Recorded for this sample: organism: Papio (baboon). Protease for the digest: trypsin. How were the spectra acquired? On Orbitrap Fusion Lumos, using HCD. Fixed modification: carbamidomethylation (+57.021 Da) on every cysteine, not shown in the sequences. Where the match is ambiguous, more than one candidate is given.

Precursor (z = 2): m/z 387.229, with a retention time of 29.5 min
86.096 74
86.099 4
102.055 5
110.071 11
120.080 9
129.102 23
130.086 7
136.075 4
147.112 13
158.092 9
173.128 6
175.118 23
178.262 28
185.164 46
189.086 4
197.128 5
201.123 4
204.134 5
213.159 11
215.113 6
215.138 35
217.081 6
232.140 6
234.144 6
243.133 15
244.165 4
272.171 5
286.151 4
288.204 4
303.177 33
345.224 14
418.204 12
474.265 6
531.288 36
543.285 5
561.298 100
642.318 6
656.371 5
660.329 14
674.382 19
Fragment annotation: 175.118: y1, 232.140: y2, 345.224: y3, 474.265: y4, 561.298: y5, 674.382: y6, 213.159: b2, 158.092: y1-NH3, 215.113: y2-NH3, 543.285: y5-H2O, 656.371: y6-H2O, 185.164: a2, 173.128: internal-LS-CO, 189.086: internal-SE-CO, 201.123: internal-LS, 215.138: internal-EL-CO, 217.081: internal-SE, 243.133: internal-EL, 86.096: L/I immonium, 102.055: E immonium
Top candidate: VLSELGR
Match confidence: 99%
Lower-ranked matches: none close
Modifications: none | Chemical formula: C33H60N10O11 | Calculated mass: 772.4443 Da | Intensity explained: 63% | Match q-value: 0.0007 | Precursor neutral mass: 772.443 Da | Order taken from the database: none